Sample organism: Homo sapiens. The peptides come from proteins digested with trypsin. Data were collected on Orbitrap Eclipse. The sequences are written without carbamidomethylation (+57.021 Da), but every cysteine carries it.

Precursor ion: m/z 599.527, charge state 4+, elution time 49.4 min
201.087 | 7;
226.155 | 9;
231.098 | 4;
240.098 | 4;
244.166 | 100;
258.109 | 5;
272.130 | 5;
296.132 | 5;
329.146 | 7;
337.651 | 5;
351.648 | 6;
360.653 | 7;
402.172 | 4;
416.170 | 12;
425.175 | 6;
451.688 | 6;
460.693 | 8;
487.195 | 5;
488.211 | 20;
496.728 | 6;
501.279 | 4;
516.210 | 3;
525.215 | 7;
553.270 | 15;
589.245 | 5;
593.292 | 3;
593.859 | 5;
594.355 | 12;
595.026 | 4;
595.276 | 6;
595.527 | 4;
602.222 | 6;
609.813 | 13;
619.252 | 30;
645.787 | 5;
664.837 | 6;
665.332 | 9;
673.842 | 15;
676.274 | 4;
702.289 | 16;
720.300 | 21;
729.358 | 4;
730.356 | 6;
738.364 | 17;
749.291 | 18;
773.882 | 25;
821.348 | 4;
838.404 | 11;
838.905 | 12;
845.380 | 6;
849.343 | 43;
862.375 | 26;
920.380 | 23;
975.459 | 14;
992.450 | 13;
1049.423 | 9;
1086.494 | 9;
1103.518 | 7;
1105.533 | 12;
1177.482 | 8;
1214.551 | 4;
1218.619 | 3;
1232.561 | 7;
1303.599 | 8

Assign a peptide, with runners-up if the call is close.
SREDMTEAEQIIFDHFSDPK
Probability: 99%

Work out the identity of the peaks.
y2 at 244.17 | b7 at 849.34 | b5 at 619.25 | y13²⁺ at 773.88 | b8 at 920.38 | b6 at 720.30 | b4 at 488.21 | y12²⁺ at 738.36 | b6-H2O at 702.29 | y9²⁺ at 553.27 | y11²⁺ at 673.84 | y10²⁺ at 609.81 | y8 at 992.45 | b7-H2O²⁺ at 416.17 | y14²⁺ iso1 at 838.91 | y9 at 1105.53 | y14²⁺ at 838.40 | b9 at 1049.42 | y11-NH3²⁺ at 665.33 | y2-H2O at 226.16 | b10 at 1177.48 | b8²⁺ at 460.69 | int(EA) at 201.09 | int(AEQ) at 329.15 | b9²⁺ at 525.22 | b6²⁺ at 360.65 | y8²⁺ at 496.73 | b7²⁺ at 425.18 | b5-NH3 at 602.22 | y6 at 730.36 | precursor-NH3⁴⁺ at 595.28 | b6-H2O²⁺ at 351.65 | y7 at 845.38 | b8-H2O²⁺ at 451.69 | y11-H2O²⁺ at 664.84 | int(DHFS) at 487.20 | b10²⁺ at 589.25 | int(EQ) at 258.11 | b11²⁺ at 645.79 | int(EQ-H2O) at 240.10 | precursor-NH3⁴⁺ iso1 at 595.53 | y12-H2O²⁺ at 729.36 | a7 at 821.35 | int(TE) at 231.10 | precursor-H2O⁴⁺ at 595.03 | b9-H2O²⁺ at 516.21 | y5 at 593.29 | y10 at 1218.62

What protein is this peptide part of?
Proteasome activator complex subunit 4 (PSME4, Q14997), residues 1298 to 1317.

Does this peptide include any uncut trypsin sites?
1, located after R2.

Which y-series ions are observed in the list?
y2, y5, y6, y7, y8, y9, y10, y11, y12, y13 and y14.

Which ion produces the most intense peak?
The ion at m/z 244.166 is y2, corresponding to the last 2 residues (PK), charge 1+.